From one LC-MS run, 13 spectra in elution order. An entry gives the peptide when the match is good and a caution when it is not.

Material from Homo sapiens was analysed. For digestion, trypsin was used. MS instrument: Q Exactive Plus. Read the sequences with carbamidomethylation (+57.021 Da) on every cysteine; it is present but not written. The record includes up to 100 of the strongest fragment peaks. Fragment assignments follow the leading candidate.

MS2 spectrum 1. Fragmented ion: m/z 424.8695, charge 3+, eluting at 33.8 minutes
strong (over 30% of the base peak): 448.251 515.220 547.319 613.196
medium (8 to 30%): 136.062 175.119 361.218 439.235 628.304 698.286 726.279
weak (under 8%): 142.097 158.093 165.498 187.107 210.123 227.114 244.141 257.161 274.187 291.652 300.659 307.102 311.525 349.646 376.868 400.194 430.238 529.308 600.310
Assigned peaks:
y1 +R	175.119
y2 +V	274.187
y3 +S	361.218
y4 +S	448.251
y5 +V	547.319
b2 +SR	244.141
b5 +S[+79.9663]SD	613.196
b5^2	307.102
b6 +I	726.279
y1-17	158.093
y2-17	257.161
y4-18	430.238
y5-18	529.308
b2-17	227.114
b4-98	400.194
b5-98	515.220
b6-98	628.304
a6	698.286
internal VS	187.107
Assignment: SRS[+79.9663]SDIVSSVR
Posterior probability: 0.60
Could also be: SRSS[+79.9663]DIVSSVR 0.35
Too few site-determining ions to place the modification firmly.
Source protein: GTPase-activating protein and VPS9 domain-containing protein 1 (GAPVD1, Q14C86); Observed mass: 1271.587 Da

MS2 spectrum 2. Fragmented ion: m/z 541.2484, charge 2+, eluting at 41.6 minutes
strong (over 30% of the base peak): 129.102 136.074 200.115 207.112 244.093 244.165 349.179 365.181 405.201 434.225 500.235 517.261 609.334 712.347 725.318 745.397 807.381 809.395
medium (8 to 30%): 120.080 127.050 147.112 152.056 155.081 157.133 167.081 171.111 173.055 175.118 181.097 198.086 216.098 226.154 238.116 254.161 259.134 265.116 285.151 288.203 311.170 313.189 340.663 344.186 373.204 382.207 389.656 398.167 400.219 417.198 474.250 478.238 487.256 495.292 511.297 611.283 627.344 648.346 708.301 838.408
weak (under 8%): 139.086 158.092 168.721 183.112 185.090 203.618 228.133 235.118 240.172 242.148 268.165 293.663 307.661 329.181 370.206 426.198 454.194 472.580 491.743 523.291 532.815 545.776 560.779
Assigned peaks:
y1 +K	147.112
y2 +P	244.165
y5 +LSS[+79.9663]	611.283
y6 +N	725.318
y7 +L	838.408
b2 +GD	173.055
b3 +A	244.093
y1-18	129.102
y2-18	226.154
y3-98	313.189
y4-98	400.219
y6-98	627.344
y6-17	708.301
b5-17	454.194
a3	216.098
Assignment: GDALNLSS[+79.9663]PK
Posterior probability: 0.98
Could also be: -
Mods: phosphorylation on S8; Mass error: -2.8 ppm; Observed mass: 1080.482 Da; Order taken from the database: G1-D2, L6-S8

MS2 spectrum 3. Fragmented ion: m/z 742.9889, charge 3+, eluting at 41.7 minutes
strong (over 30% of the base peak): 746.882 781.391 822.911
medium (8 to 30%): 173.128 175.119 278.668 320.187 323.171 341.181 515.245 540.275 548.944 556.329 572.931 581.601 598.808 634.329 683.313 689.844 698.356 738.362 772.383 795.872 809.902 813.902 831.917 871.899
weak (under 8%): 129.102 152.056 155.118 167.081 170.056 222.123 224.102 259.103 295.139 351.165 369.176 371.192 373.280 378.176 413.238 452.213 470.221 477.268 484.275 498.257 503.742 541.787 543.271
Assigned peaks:
y1 +R	175.119
y4 +PQR	556.329
y4^2	278.668
y11^2	683.313
y13^2 +PQ	795.872
b4	369.176
b5 +T	470.221
y5-98^2	320.187
y7-98^2	413.238
y8-98^2	477.268
y9-98^2	541.787
y10-98^2	598.808
y11-98^2	634.329
y12-98^2	698.356
y13-98^2	746.882
b4-18	351.165
b5-18	452.213
a4	341.181
Assignment: [-17.0265]-QGSITS[+79.9663]PQANEQSVT[+79.9663]PQRR
Posterior probability: 0.80
Could also be: [-17.0265]-QGS[+79.9663]ITSPQANEQSVT[+79.9663]PQRR 0.10; [-17.0265]-QGSITS[+79.9663]PQANEQS[+79.9663]VTPQRR 0.05
Too few site-determining ions to place the modification firmly.
Source protein: Serine/arginine repetitive matrix protein 2 (SRRM2, Q9UQ35); Observed mass: 2225.945 Da

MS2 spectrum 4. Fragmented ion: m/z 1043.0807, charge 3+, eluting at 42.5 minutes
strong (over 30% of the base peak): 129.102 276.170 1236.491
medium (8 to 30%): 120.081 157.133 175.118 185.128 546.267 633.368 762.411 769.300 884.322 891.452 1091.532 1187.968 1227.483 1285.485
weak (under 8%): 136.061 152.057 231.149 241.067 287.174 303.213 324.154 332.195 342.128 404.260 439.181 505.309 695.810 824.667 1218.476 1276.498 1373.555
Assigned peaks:
y1 +R	175.118
y2 +K	303.213
y3 +T	404.260
y4 +T	505.309
y5 +Q	633.368
y6 +E	762.411
y7 +E	891.452
y9 +AE	1091.532
y9^2	546.267
y11 +S[+79.9663]D	1373.555
b2 +AL	185.128
b3 +F	332.195
y12-98^2	695.810
y22-98^2	1285.485
a2	157.133
internal PPE	324.154
internal PED	342.128
internal PPED	439.181
imm F	120.081
Assignment: ALFKPPEDS[+79.9663]QDDESDS[+79.9663]DAEEEQTTKR
Posterior probability: 0.50
Could also be: ALFKPPEDSQDDES[+79.9663]DS[+79.9663]DAEEEQTTKR 0.45
Too few site-determining ions to place the modification firmly.
Source protein: THO complex subunit 5 (THOC5, Q13769); Observed mass: 3126.220 Da

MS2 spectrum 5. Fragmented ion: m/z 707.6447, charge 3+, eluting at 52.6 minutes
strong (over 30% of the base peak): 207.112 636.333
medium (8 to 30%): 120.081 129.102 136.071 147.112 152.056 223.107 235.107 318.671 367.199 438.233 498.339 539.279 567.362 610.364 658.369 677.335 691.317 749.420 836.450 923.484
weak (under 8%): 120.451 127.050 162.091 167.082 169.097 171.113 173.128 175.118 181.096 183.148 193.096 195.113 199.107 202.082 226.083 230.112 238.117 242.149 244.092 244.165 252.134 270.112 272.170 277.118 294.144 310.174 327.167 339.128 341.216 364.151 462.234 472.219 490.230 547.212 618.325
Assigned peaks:
y1 +K	147.112
y2 +Y	310.174
y3 +G	367.199
y4 +A	438.233
y5 +T	539.279
y6 +P	636.333
y6^2	318.671
y7 +L	749.420
y8 +S	836.450
y9 +S	923.484
b2 +SF	235.107
b3 +E	364.151
y1-18	129.102
y6-18	618.325
b5-98	547.212
a2	207.112
internal LG	171.113
internal PT-18	181.096
internal PT	199.107
internal NS	202.082
internal EN-18	226.083
internal TAG	230.112
internal EN	244.092
internal FE	277.118
internal PTAG	327.167
internal PTAGY	490.230
imm F	120.081
Assignment: SFENS[+79.9663]PGDLGNSSLPTAGYK
Posterior probability: 0.98
Could also be: -
Mods: phosphorylation on S5; Mass error: +1.1 ppm; Source protein: Protein AF-10 (MLLT10, P55197); Observed mass: 2119.912 Da; Order taken from the database: S1-F2, N4-N11

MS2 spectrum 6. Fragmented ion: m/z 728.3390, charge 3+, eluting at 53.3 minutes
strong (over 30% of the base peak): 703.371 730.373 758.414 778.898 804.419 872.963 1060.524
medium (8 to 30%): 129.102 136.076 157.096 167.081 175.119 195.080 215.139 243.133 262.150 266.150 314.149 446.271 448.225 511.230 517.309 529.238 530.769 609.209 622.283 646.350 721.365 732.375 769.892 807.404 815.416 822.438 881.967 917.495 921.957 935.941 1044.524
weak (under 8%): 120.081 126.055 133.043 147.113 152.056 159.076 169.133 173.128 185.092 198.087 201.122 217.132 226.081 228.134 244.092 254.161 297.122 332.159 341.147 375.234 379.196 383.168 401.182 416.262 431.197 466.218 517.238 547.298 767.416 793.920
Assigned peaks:
y1 +R	175.119
y2 +S	262.150
y3 +I	375.234
y4 +A	446.271
y5 +A	517.309
y6 +E	646.350
y7 +G	703.371
y8 +T	804.419
y9 +L	917.495
y15^2	730.373
y16^2 +P	778.898
y15-18^2	721.365
y16-18^2	769.892
b3-98	198.087
b6-98	529.238
b6-18	609.209
internal PFS-18	314.149
internal PFS	332.159
internal SPPP	379.196
imm F	120.081
Assignment: AGS[+79.9663]PFSPPPSSSSLTGEAAISR
Posterior probability: 0.65
Could also be: AGSPFS[+79.9663]PPPSSSSLTGEAAISR 0.30
Too few site-determining ions to place the modification firmly.
Source protein: PDZ and LIM domain protein 2 (PDLIM2, Q96JY6); Observed mass: 2181.995 Da

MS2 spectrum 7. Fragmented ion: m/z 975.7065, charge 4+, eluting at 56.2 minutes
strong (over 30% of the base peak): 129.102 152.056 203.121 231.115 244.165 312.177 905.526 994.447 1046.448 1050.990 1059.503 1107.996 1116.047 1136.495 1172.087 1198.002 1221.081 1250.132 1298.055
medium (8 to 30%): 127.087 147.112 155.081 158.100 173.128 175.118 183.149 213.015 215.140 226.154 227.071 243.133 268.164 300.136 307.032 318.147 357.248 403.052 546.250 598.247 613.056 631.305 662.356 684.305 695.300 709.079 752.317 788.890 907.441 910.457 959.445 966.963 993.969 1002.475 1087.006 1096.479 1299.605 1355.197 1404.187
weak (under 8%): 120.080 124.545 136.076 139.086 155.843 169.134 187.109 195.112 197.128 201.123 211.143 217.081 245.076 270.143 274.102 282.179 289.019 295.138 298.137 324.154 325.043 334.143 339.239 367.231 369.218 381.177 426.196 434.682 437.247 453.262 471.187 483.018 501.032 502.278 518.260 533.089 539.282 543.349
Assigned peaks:
y1 +K	147.112
y2 +P	244.165
y3 +I	357.248
y5 +SV	543.349
y8 +PQH	905.526
y8^2	453.262
y16^2	959.445
b2 +LE	243.133
b10	994.447
y1-18	129.102
y2-18	226.154
y3-18	339.239
y16-98^2	910.457
a2	215.140
Assignment: LEGPPEANADPLGVLINS[+79.9663]DSES[+79.9663]DKEEKPQHSVIPK
Posterior probability: 0.45
Could also be: LEGPPEANADPLGVLINS[+79.9663]DS[+79.9663]ESDKEEKPQHSVIPK 0.45
Too few site-determining ions to place the modification firmly.
Source protein: FMR1-interacting protein NUFIP1 (NUFIP1, Q9UHK0); Observed mass: 3898.797 Da

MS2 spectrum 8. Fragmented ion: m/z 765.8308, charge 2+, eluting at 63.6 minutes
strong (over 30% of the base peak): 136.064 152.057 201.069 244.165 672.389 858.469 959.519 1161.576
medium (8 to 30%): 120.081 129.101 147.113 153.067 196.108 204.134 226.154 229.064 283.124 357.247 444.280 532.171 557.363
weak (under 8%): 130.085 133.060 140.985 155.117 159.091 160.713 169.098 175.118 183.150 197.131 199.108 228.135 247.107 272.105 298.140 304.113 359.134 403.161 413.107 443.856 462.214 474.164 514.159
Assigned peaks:
y1 +K	147.113
y2 +P	244.165
y3 +L	357.247
y4 +S	444.280
y5 +L	557.363
y6 +D	672.389
y7 +W	858.469
y8 +T	959.519
y10 +SD	1161.576
y1-18	129.101
y1-17	130.085
y2-18	226.154
b3-98	272.105
b4-98	359.134
b5-98	474.164
internal SDT	304.113
internal DTW	403.161
imm W	159.091
Assignment: AS[+79.9663]MSDTWDLSLPK
Posterior probability: 0.95
Could also be: ASMS[+79.9663]DTWDLSLPK 0.05
Too few site-determining ions to place the modification firmly.
Mods: phosphorylation on S2; Mass error: -0.2 ppm; Source protein: Centrosomal protein of 192 kDa (CEP192, Q8TEP8); Observed mass: 1529.647 Da; Order taken from the database: A1-M3, S4-D5

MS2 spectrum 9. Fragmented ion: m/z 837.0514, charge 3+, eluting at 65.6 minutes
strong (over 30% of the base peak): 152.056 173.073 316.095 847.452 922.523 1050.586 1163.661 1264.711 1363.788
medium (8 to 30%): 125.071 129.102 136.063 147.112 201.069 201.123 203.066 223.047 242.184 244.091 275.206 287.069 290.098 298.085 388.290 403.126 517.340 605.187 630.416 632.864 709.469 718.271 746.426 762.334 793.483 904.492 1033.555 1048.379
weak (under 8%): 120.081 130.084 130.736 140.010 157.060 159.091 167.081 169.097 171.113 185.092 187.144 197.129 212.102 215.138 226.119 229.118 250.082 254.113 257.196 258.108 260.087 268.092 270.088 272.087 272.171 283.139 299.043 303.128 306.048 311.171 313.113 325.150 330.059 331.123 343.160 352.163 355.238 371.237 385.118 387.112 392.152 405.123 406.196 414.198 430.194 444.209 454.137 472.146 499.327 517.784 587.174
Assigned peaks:
y1 +K	147.112
y2 +K	275.206
y3 +L	388.290
y4 +E	517.340
y5 +L	630.416
y6 +Y	793.483
y7 +E	922.523
y8 +Q	1050.586
y9 +L	1163.661
y10 +T	1264.711
y10^2	632.864
y11 +V	1363.788
y13^2 +GA	746.426
y15^2 +SD	847.452
b2 +S[+79.9663]M	299.043
y1-18	129.102
y1-17	130.084
y2-18	257.196
y4-18	499.327
y8-17	1033.555
b2-98	201.069
b3-98	316.095
b4-98	403.126
b6-98	605.187
b7-98	718.271
b11-98	1048.379
a1	140.010
internal AV	171.113
internal TL-28	187.144
internal TL-18	197.129
internal LS	201.123
internal DS	203.066
internal TL	215.138
internal DL	229.118
internal LK	242.184
internal DGA	244.091
internal QE	258.108
internal SDG	260.087
internal DSS-18	272.087
internal DSS	290.098
internal SDGA	331.123
internal DGAV	343.160
internal DSSD	405.123
internal EYL	406.196
Assignment: S[+79.9663]MDSSDLSDGAVTLQEYLELKK
Posterior probability: 0.98
Could also be: -
Mods: phosphorylation on S1; Mass error: -0.8 ppm; Source protein: ARF GTPase-activating protein GIT1 (GIT1, Q9Y2X7); Observed mass: 2508.132 Da; Order taken from the database: S1-M2, D3-L7, S8-D9, G10-A11

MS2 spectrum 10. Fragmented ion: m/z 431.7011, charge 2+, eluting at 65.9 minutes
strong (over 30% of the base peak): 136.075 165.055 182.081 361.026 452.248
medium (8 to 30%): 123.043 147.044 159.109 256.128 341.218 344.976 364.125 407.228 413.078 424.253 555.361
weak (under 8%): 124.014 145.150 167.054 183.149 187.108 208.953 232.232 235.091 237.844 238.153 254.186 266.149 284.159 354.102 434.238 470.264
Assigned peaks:
y1 +Y	182.081
b2 +SV	187.108
b3 +S[+79.9663]	354.102
b3-98	256.128
b5-98	470.264
imm Y	136.075
Assignment: SVS[+79.9663]LTIY
Posterior probability: 0.75
Could also be: SVSLT[+79.9663]IY 0.10; S[+79.9663]VSLTIY 0.05
Too few site-determining ions to place the modification firmly.
Source protein: Wee1-like protein kinase (WEE1, P30291); Observed mass: 861.388 Da

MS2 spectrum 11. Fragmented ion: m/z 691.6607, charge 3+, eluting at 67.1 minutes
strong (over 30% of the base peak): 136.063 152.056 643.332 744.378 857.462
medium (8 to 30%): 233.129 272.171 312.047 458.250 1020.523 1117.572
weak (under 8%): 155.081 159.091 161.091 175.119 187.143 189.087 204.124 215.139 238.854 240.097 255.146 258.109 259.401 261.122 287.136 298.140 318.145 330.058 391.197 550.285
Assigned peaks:
y1 +R	175.119
y2 +P	272.171
y3 +W	458.250
y5 +GQ	643.332
y6 +T	744.378
y7 +L	857.462
y8 +Y	1020.523
y9 +P	1117.572
b2 +TS	189.087
y2-17	255.146
y9-18^2	550.285
b3-98	258.109
a2	161.091
internal GP	155.081
internal TI-28	187.143
internal TI	215.139
internal PY-28	233.129
internal PY	261.122
internal TGQ	287.136
internal GPY	318.145
imm W	159.091
Assignment: TSS[+79.9663]LDTITGPYLTGQWPR
Posterior probability: 0.40
Could also be: TSSLDTIT[+79.9663]GPYLTGQWPR 0.30; TSSLDT[+79.9663]ITGPYLTGQWPR 0.25
Too few site-determining ions to place the modification firmly.
Source protein: Glucocorticoid-induced transcript 1 protein (GLCCI1, Q86VQ1); Observed mass: 2071.960 Da

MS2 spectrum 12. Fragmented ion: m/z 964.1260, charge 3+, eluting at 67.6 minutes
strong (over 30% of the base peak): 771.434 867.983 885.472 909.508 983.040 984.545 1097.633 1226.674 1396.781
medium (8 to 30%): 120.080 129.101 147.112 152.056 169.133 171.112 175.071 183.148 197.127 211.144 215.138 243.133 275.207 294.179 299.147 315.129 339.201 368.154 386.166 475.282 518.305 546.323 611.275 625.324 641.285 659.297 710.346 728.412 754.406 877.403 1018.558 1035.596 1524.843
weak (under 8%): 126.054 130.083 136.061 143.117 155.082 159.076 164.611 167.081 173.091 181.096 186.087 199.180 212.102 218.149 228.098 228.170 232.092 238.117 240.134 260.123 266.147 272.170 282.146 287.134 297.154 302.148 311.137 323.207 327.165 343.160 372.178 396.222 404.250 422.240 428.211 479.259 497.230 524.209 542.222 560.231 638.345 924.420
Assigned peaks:
y1 +K	147.112
y2 +K	275.207
y3 +E	404.250
y4 +A	475.282
y5 +A	546.323
y7 +PQ	771.434
y8 +N	885.472
y9 +V	984.545
y10 +I	1097.633
y11 +E	1226.674
y13 +GL	1396.781
y14 +Q	1524.843
y16^2 +PL	867.983
b2 +SS	175.071
b3 +G	232.092
y1-18	129.101
y7-17	754.406
y17-98^2	909.508
y18-98^2	983.040
y19-98^2	1018.558
b4-98	315.129
b5-98	386.166
b7-98	560.231
b8-98	659.297
b10-98	877.403
internal VA-28	143.117
internal AS	159.076
internal VA	171.112
internal PL-28	183.148
internal QG	186.087
internal PL	211.144
internal NP	212.102
internal LE-28	215.138
internal LE	243.133
internal PQA	297.154
internal PLQ	339.201
internal PLQG	396.222
internal QGLE	428.211
internal PQAAE	497.230
internal PQAAEK	625.324
internal PLQGLE	638.345
imm F	120.080
Assignment: SSGT[+79.9663]ASSVAFT[+79.9663]PLQGLEIVNPQAAEKK
Posterior probability: 0.40
Could also be: SSGTAS[+79.9663]SVAFT[+79.9663]PLQGLEIVNPQAAEKK 0.35; SSGTASS[+79.9663]VAFT[+79.9663]PLQGLEIVNPQAAEKK 0.25
Too few site-determining ions to place the modification firmly.
Source protein: U4/U6 small nuclear ribonucleoprotein Prp31 (PRPF31, Q8WWY3); Observed mass: 2889.356 Da

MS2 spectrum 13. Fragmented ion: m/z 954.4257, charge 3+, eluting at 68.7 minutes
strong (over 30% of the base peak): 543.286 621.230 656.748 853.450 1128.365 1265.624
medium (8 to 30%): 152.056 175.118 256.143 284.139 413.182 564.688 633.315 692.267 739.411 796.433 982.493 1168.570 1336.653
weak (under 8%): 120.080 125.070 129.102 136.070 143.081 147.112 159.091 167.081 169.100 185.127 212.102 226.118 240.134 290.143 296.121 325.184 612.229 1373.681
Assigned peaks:
y1 +R	175.118
y2 +D	290.143
y5 +PGV	543.286
y7 +PV	739.411
y8 +G	796.433
y9 +G	853.450
y10 +E	982.493
y11 +W	1168.570
y12 +P	1265.624
y12^2	633.315
y13 +A	1336.653
b2 +AA	143.081
b11	1128.365
b2-18	125.070
b3-98	212.102
internal AL	185.127
internal AAP	240.134
internal PW-28	256.143
internal PW	284.139
internal PWE	413.182
imm W	159.091
Assignment: AAS[+79.9663]GEDSTEEALAAAAAPWEGGPVPGVDR
Posterior probability: 0.40
Could also be: AASGEDS[+79.9663]TEEALAAAAAPWEGGPVPGVDR 0.30; AASGEDST[+79.9663]EEALAAAAAPWEGGPVPGVDR 0.15
Too few site-determining ions to place the modification firmly.
Source protein: WASH complex subunit 2A (WASHC2A, Q641Q2); Observed mass: 2860.255 Da